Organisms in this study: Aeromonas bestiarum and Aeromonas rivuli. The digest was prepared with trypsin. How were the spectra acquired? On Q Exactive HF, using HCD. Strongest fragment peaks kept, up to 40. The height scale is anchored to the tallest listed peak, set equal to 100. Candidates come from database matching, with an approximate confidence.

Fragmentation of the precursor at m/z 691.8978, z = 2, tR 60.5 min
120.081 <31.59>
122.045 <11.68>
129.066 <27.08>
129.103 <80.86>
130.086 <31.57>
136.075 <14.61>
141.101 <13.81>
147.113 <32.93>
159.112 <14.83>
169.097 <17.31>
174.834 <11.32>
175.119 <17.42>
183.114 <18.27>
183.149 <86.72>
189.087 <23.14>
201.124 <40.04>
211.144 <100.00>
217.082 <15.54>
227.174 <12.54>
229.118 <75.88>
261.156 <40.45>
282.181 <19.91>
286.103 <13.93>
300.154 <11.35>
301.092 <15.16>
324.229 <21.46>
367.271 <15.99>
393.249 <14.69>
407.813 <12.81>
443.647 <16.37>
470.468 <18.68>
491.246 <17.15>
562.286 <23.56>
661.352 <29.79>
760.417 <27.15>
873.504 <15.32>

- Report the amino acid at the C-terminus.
  Lysine, written K.

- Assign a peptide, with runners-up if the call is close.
  LDAPLIVVATEGGK
How sure: 99%

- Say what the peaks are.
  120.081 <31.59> [?]
122.045 <11.68> [?]
129.066 <27.08> [?]
129.103 <80.86> [y1-18]
130.086 <31.57> [y1-17]
136.075 <14.61> [?]
141.101 <13.81> [?]
147.113 <32.93> [y1]
159.112 <14.83> [?]
169.097 <17.31> [?]
174.834 <11.32> [?]
175.119 <17.42> [?]
183.114 <18.27> [?]
183.149 <86.72> [?]
189.087 <23.14> [?]
201.124 <40.04> [a2]
211.144 <100.00> [?]
217.082 <15.54> [?]
227.174 <12.54> [?]
229.118 <75.88> [b2]
261.156 <40.45> [y3]
282.181 <19.91> [internal APL]
286.103 <13.93> [?]
300.154 <11.35> [b3]
301.092 <15.16> [?]
324.229 <21.46> [internal PLI]
367.271 <15.99> [?]
393.249 <14.69> [?]
407.813 <12.81> [?]
443.647 <16.37> [?]
470.468 <18.68> [?]
491.246 <17.15> [y5]
562.286 <23.56> [y6]
661.352 <29.79> [y7]
760.417 <27.15> [y8]
873.504 <15.32> [y9]

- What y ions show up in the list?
  y1, y3, y5, y6, y7, y8 and y9.

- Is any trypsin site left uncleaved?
  Zero missed sites.

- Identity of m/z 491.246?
  The peak at m/z 491.246 is assigned to y5, which represents the last 5 residues (TEGGK), charge 1+.